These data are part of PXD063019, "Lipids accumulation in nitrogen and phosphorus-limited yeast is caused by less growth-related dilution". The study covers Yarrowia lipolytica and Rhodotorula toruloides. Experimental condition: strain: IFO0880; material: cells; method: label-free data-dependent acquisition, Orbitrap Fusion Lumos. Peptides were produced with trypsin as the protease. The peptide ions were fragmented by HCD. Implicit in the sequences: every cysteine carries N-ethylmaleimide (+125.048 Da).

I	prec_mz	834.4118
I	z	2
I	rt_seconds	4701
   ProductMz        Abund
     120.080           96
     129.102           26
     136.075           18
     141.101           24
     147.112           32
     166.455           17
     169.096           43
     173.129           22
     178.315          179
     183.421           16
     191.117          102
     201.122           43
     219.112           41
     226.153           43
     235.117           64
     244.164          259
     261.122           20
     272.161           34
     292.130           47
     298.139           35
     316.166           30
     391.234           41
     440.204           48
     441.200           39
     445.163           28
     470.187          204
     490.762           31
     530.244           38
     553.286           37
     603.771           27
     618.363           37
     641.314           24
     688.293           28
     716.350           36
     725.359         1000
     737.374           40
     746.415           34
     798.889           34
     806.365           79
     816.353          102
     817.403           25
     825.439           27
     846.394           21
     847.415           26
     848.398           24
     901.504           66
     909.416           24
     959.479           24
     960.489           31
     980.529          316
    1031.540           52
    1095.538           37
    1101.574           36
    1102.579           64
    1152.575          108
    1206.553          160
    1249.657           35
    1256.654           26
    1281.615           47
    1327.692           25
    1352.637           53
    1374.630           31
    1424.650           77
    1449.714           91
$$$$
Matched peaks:
147.11,y1
244.16,y2
391.23,y3
618.36,y5
746.42,y6
980.53,y8
490.76,y8^2
1095.54,y9
1152.58,y10
1281.62,y11
641.31,y11^2
1352.64,y12
1449.71,y13
725.36,y13^2
798.89,y14^2
219.11,b2
316.17,b3
688.29,b7
1424.65,b13
129.10,y1-18
226.15,y2-18
716.35,y13-18^2
191.12,a2
141.10,internal PA-28
169.10,internal PA
235.12,internal PH
298.14,internal PAE
470.19,internal PAEGD
737.37,internal PHQNLF
120.08,F immonium
Sequences that fit:
* AFPAEGDPHQNLFPK, 0.99
PTMs: none
Molecular formula: C77H110N20O22
Calculated monoisotopic mass: 1666.8104 Da
Error: -0.8 ppm
Matched intensity: 67%
Bonds covered: 12 of 14
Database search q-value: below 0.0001
Precursor neutral mass: 1666.809 Da
Residues the ladder does not order: P8-H9, N11-L12